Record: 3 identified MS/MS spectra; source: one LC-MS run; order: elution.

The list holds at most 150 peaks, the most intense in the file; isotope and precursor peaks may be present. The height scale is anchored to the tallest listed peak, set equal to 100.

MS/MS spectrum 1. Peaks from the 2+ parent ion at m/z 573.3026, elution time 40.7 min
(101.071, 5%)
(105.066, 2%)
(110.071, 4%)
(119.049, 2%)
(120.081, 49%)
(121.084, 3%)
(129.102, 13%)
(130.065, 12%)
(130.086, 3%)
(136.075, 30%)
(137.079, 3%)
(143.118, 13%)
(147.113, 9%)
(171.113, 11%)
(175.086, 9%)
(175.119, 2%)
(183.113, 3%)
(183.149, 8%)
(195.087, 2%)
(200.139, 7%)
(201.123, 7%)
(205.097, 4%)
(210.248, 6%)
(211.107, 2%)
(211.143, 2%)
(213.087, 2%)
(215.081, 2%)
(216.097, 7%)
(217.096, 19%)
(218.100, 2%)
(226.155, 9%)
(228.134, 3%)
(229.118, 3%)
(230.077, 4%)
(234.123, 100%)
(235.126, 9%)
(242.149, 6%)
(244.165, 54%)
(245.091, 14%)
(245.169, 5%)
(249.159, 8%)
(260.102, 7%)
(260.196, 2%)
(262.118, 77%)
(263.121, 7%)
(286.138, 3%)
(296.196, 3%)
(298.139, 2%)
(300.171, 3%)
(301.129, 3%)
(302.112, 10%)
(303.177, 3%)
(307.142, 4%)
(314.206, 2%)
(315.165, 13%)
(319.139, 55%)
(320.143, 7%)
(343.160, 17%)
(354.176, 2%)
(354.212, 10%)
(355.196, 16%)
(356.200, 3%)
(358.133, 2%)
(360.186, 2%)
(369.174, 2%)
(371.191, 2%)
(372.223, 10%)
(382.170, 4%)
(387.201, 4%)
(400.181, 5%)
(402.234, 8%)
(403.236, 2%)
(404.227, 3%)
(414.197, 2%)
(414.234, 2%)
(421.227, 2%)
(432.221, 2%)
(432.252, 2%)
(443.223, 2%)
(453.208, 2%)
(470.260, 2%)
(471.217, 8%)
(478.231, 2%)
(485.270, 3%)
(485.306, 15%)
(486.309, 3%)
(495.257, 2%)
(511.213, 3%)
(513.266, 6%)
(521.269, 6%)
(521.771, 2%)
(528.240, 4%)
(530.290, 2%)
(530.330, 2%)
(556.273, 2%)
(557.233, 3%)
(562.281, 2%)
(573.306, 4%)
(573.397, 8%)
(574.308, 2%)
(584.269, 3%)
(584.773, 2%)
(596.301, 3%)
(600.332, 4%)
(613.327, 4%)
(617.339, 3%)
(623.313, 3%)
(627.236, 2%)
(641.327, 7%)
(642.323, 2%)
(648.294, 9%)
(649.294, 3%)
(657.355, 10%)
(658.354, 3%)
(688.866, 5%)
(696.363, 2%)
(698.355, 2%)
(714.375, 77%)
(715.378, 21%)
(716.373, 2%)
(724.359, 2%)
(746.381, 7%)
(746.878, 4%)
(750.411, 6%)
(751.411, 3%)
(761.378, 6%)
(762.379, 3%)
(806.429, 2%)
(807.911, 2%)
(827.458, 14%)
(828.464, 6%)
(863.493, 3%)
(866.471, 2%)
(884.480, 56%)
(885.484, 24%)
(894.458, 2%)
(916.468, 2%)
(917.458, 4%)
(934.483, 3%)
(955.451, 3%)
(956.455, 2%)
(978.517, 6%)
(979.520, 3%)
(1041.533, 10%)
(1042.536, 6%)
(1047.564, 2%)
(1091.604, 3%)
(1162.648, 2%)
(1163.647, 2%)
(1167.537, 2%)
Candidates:
* NFGIGGDIQPK 99%
Error: +2.6 ppm | Intensity explained: 65% | Order taken from the database: N1-F2
Assigned peaks: imm Q at 101.071 | imm F at 120.081 | imm F iso1 at 121.084 | y1-H2O at 129.102 | y1-NH3 at 130.086 | int(GI-CO) at 143.118 | y1 at 147.113 | int(GI) at 171.113 | int(DI-CO) at 201.123 | int(FG) at 205.097 | y2-H2O at 226.155 | int(GIG) at 228.134 | int(DI) at 229.118 | int(GGD) at 230.077 | a2 at 234.123 | a2 iso1 at 235.126 | int(IQ) at 242.149 | y2 at 244.165 | b2-NH3 at 245.091 | y2 iso1 at 245.169 | b2 at 262.118 | b2 iso1 at 263.121 | int(GDI) at 286.138 | b3-H2O at 301.129 | b3-NH3 at 302.112 | b3 at 319.139 | b3 iso1 at 320.143 | int(IGGD) at 343.160 | y3-H2O at 354.212 | y3-NH3 at 355.196 | y3-NH3 iso1 at 356.200 | y3 at 372.223 | a4 at 404.227 | int(GDIQ) at 414.197 | y8 2+ at 414.234 | b4 at 432.221 | y4 at 485.306 | y4 iso1 at 486.309 | y5 at 600.332 | y6 at 657.355 | y6 iso1 at 658.354 | y7-H2O at 696.363 | y7 at 714.375 | y7 iso1 at 715.378 | y8 at 827.458 | y8 iso1 at 828.464 | y9-H2O at 866.471 | y9 at 884.480 | y9 iso1 at 885.484
Probable co-eluting peptide: YLNNKFDLNPDGHLSEEQR (4+, m/z 573.03): y1 at 175.119 | y2 at 303.177 | y5 at 648.294 | y6 at 761.378 | y8 at 955.451 | y10 at 1167.537

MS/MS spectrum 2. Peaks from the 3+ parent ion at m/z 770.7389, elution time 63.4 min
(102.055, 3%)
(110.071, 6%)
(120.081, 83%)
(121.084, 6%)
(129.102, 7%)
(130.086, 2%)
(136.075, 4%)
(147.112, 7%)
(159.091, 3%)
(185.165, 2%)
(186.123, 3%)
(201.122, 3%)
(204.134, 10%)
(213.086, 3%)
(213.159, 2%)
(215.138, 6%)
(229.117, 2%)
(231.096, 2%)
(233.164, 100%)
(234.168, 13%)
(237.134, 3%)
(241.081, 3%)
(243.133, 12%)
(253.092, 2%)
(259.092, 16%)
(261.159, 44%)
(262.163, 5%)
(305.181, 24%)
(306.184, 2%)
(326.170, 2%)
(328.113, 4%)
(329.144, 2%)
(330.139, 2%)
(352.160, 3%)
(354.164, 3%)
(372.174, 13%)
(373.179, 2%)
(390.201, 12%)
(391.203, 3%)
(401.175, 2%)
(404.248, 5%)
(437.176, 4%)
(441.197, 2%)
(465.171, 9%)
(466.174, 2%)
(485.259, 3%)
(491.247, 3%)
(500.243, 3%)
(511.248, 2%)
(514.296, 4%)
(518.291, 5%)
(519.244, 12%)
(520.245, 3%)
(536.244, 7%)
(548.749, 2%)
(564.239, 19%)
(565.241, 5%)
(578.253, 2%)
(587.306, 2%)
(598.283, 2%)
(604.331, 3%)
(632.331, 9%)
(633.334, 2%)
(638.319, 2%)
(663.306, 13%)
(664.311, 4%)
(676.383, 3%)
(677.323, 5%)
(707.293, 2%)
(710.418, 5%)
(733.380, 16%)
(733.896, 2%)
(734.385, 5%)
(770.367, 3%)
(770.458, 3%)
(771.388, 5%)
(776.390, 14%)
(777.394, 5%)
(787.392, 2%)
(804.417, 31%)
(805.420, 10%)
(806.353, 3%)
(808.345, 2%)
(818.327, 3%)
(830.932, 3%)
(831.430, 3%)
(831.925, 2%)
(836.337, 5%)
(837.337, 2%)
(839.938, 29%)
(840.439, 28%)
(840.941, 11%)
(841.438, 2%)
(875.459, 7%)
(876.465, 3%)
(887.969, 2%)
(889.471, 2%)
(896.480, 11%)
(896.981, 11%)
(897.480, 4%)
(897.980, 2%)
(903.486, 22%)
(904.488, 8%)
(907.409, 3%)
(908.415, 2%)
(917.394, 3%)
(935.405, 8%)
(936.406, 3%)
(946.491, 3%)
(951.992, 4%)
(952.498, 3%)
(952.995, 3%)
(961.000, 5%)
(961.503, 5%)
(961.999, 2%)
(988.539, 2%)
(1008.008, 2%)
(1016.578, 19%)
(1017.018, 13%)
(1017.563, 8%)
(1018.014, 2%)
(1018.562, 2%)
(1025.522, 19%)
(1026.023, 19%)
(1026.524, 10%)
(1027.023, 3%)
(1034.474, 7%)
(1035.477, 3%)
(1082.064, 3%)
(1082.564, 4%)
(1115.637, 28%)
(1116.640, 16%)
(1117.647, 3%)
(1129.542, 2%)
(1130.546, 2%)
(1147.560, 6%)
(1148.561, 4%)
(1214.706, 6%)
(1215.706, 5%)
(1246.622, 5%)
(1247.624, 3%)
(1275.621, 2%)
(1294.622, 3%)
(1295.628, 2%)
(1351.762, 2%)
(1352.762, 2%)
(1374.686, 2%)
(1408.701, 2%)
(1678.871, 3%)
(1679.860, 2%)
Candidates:
* FLEELPDDHVVLVATNNVTGK 99%
Error: +2.0 ppm | Intensity explained: 84% | Order taken from the database: P6-D7
Assigned peaks: imm E at 102.055 | imm H at 110.071 | imm F at 120.081 | imm F iso1 at 121.084 | y1-H2O at 129.102 | y1-NH3 at 130.086 | y1 at 147.112 | int(VL-CO) at 185.165 | y2-H2O at 186.123 | int(VT) at 201.122 | y2 at 204.134 | int(PD) at 213.086 | int(VL) at 213.159 | int(LE-CO) at 215.138 | int(EE-CO) at 231.096 | a2 at 233.164 | a2 iso1 at 234.168 | int(HV) at 237.134 | int(EE-H2O) at 241.081 | int(LE) at 243.133 | int(DH) at 253.092 | int(EE) at 259.092 | b2 at 261.159 | b2 iso1 at 262.163 | y3 at 305.181 | y3 iso1 at 306.184 | int(LPD) at 326.170 | int(PDD) at 328.113 | int(TNN) at 330.139 | int(DHV) at 352.160 | int(LEE-H2O) at 354.164 | int(LEE) at 372.174 | int(LEE) iso1 at 373.179 | b3 at 390.201 | b3 iso1 at 391.203 | int(ATNN) at 401.175 | y4 at 404.248 | int(LPDD) at 441.197 | int(PDDH) at 465.171 | int(PDDH) iso1 at 466.174 | int(LEEL) at 485.259 | a4 at 491.247 | y5 at 518.291 | b4 at 519.244 | b4 iso1 at 520.245 | b9 2+ at 548.749 | int(PDDHV) at 564.239 | int(PDDHV) iso1 at 565.241 | b10 2+ at 598.283 | a5 at 604.331 | b5 at 632.331 | b5 iso1 at 633.334 | int(PDDHVV) at 663.306 | int(PDDHVV) iso1 at 664.311 | y13 2+ at 676.383 | y7 at 733.380 | y14 2+ at 733.896 | y7 iso1 at 734.385 | y8-NH3 at 787.392 | y8 at 804.417 | y8 iso1 at 805.420 | b15-H2O 2+ at 830.932 | b15-H2O 2+ iso1 at 831.430 | b15-H2O 2+ iso2 at 831.925 | b15 2+ at 839.938 | b15 2+ iso1 at 840.439 | b15 2+ iso2 at 840.941 | b15 2+ iso3 at 841.438 | y17-NH3 2+ at 887.969 | y17 2+ at 896.480 | y17 2+ iso1 at 896.981 | y17 2+ iso2 at 897.480 | y17 2+ iso3 at 897.980 | y9 at 903.486 | y9 iso1 at 904.488 | y18-H2O 2+ at 951.992 | y18-H2O 2+ iso1 at 952.498 | y18-H2O 2+ iso2 at 952.995 | y18 2+ at 961.000 | y18 2+ iso1 at 961.503 | y18 2+ iso2 at 961.999 | y10 at 1016.578 | y19-NH3 2+ at 1017.018 | y19 2+ at 1025.522 | y19 2+ iso1 at 1026.023 | y19 2+ iso2 at 1026.524 | y19 2+ iso3 at 1027.023 | y20 2+ at 1082.064 | y20 2+ iso1 at 1082.564 | y11 at 1115.637 | y11 iso1 at 1116.640 | y11 iso2 at 1117.647 | y12 at 1214.706 | y12 iso1 at 1215.706 | b11 at 1294.622 | b11 iso1 at 1295.628 | y13 at 1351.762 | y13 iso1 at 1352.762 | b15 at 1678.871 | b15 iso1 at 1679.860

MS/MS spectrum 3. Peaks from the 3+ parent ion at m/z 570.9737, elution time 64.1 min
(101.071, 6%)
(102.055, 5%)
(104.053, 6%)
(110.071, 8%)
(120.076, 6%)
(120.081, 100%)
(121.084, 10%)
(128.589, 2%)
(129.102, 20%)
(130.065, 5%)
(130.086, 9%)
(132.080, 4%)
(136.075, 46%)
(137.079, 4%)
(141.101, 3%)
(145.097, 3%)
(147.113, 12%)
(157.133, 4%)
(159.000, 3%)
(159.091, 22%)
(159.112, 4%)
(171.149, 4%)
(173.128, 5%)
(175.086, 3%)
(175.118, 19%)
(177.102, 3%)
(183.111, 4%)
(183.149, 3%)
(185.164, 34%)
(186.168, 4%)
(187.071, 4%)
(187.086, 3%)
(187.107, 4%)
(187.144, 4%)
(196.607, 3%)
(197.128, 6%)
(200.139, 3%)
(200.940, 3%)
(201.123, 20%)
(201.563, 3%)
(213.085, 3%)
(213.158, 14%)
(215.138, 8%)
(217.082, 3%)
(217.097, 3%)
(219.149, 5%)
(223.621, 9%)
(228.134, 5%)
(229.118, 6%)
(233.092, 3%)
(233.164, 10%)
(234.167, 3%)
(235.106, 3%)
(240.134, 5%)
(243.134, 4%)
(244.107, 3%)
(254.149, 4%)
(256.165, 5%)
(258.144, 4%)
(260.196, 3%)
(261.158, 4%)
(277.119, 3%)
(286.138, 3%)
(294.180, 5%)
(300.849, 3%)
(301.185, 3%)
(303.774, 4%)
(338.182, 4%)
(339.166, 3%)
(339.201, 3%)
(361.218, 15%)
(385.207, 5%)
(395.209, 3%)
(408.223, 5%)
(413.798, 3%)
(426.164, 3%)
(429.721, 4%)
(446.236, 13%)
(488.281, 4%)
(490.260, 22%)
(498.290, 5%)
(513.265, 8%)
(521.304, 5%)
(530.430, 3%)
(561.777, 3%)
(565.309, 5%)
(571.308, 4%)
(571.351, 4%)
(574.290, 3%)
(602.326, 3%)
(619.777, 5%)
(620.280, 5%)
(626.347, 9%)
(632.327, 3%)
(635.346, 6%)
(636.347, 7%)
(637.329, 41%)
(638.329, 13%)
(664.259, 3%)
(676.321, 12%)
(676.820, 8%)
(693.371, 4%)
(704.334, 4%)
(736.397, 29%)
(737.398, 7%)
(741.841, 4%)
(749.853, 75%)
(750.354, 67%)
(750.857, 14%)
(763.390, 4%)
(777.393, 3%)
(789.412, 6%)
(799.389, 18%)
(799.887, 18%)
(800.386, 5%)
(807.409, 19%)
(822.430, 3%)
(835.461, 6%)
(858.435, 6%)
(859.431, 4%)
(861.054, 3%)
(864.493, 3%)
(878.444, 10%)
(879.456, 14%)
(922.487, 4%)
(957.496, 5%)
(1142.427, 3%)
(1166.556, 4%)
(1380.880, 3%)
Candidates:
* IPSTVQYSVVFESVR 95%
Error: +0.3 ppm | Intensity explained: 34% | Order taken from the database: I1-V5, S13-V14
Assigned peaks: imm Q at 101.071 | imm E at 102.055 | imm F at 120.081 | imm F iso1 at 121.084 | imm Y at 136.075 | imm Y iso1 at 137.079 | y1 at 175.118 | a2 at 183.149 | int(PST) at 286.138 | y3 at 361.218 | int(PSTV) at 385.207 | y4 at 490.260 | b5 at 498.290 | int(PSTVQ) at 513.265 | b6 at 626.347 | y5 at 637.329 | y5 iso1 at 638.329 | y6 at 736.397 | y6 iso1 at 737.398 | b7 at 789.412 | y7 at 835.461 | b8-H2O at 858.435 | b8-H2O iso1 at 859.431 | y8 at 922.487 | b9-H2O at 957.496

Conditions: The biological source of the sample is Actinia fragacea. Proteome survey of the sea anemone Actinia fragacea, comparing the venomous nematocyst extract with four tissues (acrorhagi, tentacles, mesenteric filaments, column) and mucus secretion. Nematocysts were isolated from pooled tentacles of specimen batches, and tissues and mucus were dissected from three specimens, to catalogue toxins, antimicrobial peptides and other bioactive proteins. Sample details: material: nematocysts; extract: SDT buffer protein extract, trypsin digest. Digested with trypsin. Data were collected on Q Exactive HF.